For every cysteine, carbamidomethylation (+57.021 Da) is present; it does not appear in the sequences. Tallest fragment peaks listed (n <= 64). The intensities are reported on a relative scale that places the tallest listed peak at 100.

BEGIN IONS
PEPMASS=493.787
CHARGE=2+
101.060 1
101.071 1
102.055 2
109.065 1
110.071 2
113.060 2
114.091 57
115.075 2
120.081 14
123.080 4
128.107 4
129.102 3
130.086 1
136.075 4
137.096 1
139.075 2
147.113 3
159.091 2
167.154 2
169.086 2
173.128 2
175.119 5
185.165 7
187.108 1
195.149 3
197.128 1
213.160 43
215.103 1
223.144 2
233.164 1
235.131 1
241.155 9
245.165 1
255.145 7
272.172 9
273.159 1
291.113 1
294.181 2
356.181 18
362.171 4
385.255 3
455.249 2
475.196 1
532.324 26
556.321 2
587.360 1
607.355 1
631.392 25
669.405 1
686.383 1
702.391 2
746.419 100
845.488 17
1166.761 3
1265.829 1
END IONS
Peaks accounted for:
175.119 → y1 +R
272.172 → y2 +P
385.255 → y3 +I
532.324 → y4 +F
631.392 → y5 +V
746.419 → y6 +D
845.488 → y7 +V
241.155 → b2 +(ac)-VV
356.181 → b3 +D
455.249 → b4 +V
255.145 → y2-NH3
223.144 → b2-H2O
114.091 → a1
213.160 → a2
187.108 → int(VD-CO)
215.103 → int(VD)
362.171 → int(DVF)
120.081 → immonium F
Proposed sequence: (ac)-VVDVFIPR, probability 85%
Modified residues: acetylation on the N-terminus; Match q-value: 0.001

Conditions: This sample is of Nicotiana benthamiana origin. Sample details: material: leaf nuclear fractions and isolated Cajal bodies; extract: fluorescence-activated sorted nuclei and particles, crosslink reversed; method: label-free, Orbitrap Exploris 480, top20 HCD; pooled peak list. The digestion used trypsin. The peak lists were processed by MaxQuant, which moves fragments of known charge to their 1+ m/z.